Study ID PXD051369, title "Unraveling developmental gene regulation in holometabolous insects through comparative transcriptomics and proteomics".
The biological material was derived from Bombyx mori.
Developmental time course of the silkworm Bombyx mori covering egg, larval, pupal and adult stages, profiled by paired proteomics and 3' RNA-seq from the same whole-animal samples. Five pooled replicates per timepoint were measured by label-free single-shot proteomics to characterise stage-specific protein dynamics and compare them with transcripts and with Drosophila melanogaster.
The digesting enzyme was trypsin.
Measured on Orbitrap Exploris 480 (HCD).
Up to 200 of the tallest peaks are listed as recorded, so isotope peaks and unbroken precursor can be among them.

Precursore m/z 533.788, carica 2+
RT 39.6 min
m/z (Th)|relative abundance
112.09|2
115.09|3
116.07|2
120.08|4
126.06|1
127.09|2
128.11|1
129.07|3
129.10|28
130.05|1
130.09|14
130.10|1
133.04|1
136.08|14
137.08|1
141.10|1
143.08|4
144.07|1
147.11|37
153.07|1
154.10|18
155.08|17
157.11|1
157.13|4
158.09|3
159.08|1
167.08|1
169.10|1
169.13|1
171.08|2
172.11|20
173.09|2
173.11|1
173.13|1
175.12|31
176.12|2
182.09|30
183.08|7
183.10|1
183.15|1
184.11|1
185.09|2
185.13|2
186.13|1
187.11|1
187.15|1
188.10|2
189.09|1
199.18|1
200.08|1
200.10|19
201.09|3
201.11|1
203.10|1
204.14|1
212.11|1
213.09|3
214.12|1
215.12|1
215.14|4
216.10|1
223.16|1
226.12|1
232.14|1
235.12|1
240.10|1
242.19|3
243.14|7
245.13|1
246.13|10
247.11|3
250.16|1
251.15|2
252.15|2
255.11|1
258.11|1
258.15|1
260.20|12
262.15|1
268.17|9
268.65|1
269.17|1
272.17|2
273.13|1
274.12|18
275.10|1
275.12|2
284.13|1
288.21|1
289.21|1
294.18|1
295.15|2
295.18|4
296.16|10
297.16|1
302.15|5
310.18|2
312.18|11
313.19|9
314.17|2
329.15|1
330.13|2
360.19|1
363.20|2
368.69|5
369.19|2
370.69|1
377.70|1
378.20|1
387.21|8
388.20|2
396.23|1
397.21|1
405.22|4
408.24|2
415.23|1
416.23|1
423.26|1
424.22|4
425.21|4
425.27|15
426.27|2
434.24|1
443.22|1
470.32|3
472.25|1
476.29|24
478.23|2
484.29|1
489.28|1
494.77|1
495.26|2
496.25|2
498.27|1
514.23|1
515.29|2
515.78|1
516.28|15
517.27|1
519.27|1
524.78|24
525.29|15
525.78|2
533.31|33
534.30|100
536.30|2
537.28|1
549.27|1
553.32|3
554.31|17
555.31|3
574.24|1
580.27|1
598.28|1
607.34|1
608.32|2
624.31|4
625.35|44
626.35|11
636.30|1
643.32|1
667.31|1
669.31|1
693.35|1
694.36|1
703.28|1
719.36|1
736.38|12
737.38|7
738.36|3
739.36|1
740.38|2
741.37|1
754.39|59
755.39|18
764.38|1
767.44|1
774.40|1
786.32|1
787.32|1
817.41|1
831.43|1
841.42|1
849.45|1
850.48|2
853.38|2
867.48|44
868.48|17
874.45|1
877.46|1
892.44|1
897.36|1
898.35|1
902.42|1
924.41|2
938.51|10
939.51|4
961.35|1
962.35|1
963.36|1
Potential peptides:
1) QAIEAEIHR, 99%
Mods: none
Chemical formula: C45H75N15O15
Calculated mass: 1065.5567 Da
Bonds covered: 8 of 8
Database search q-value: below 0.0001
From protein: vesicle-fusing ATPase (ter94, Q2V0H5)
Organism: Bombyx mori
Neutral mass: 1065.561 Da
Stretches of unproven order: none
Labelled peaks: 175.12 [y1]; 312.18 [y2]; 425.27 [y3]; 554.31 [y4]; 625.35 [y5]; 754.39 [y6]; 377.70 [y6(2+)]; 867.48 [y7]; 434.24 [y7(2+)]; 938.51 [y8]; 200.10 [b2]; 313.19 [b3]; 157.11 [y1-18]; 158.09 [y1-17]; 408.24 [y3-17]; 536.30 [y4-18]; 537.28 [y4-17]; 268.65 [y4-18(2+)]; 607.34 [y5-18]; 608.32 [y5-17]; 736.38 [y6-18]; 368.69 [y6-18(2+)]; 182.09 [b2-18]; 183.08 [b2-17]; 295.18 [b3-18]; 296.16 [b3-17]; 424.22 [b4-18]; 425.21 [b4-17]; 495.26 [b5-18]; 496.25 [b5-17]; 624.31 [b6-18]; 874.45 [b8-18]; 172.11 [a2]; 524.78 [prec-18(2+)]; 157.13 [internal AI-28]; 173.09 [internal EA-28]; 185.13 [internal AI]; 201.09 [internal EA]; 215.14 [internal IE-28]; 223.16 [internal IH-28]; 243.14 [internal IE]; 251.15 [internal IH]; 314.17 [internal AIE]; 330.13 [internal EAE]; 443.22 [internal IEAE]; 112.09 [imm R-17]; 173.11 [a2 13C]; 176.12 [y1 13C]; 183.10 [b2-18 13C]; 201.11 [b2 13C]; 297.16 [b3-17 13C]; 369.19 [y6-18(2+) 13C]; 378.20 [y6(2+) 13C]; 426.27 [y3 13C]; 525.29 [prec-18(2+) 13C]; 555.31 [y4 13C]; 626.35 [y5 13C]; 737.38 [y6-18 13C]; 755.39 [y6 13C]; 868.48 [y7 13C]; 939.51 [y8 13C]
Apparently also in the isolation window: AAADAFESER [z=2] - 143.08 [b2]; 214.12 [b3]; 329.15 [b4]; 667.31 [y5]; 853.38 [y7]; 924.41 [y8]